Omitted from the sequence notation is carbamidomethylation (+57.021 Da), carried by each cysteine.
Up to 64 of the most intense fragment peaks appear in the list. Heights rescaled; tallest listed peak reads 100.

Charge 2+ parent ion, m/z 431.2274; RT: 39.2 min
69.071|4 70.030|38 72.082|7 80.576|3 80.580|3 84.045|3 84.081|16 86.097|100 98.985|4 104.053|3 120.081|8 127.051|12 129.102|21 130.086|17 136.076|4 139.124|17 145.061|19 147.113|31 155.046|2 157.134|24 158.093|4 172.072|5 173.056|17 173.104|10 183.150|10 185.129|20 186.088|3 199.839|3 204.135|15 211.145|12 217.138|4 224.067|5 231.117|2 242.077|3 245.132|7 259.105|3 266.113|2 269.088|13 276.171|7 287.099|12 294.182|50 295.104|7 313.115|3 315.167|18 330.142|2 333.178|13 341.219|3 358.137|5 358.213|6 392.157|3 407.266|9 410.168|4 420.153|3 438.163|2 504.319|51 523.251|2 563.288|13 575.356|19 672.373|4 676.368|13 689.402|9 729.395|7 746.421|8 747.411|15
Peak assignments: [(147.113, "y_1 +K"), (407.266, "y_3 +FI"), (504.319, "y_4 +P"), (747.411, "y_6 +NE"), (358.137, "b_3 +NNE"), (129.102, "y_1-H2O"), (130.086, "y_1-NH3"), (729.395, "y_6-H2O"), (438.163, "b_4-NH3"), (330.142, "a_3"), (358.213, "internal PFI"), (84.045, "imm E-H2O"), (84.081, "imm K-NH3"), (86.097, "imm L/I"), (120.081, "imm F")]
Suggested sequence: NNEPFIK
Confidence: 75%
Alternatives: NNEPIFK, probability 10%; something else, probability 15%
Two adjacent residues could be the other way round.

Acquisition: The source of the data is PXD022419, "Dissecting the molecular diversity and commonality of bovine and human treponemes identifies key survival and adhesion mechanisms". Sample conditions: organism: Treponema phagedenis; material: cell pellet. Proteolytic enzyme: trypsin. Instrument = Q Exactive.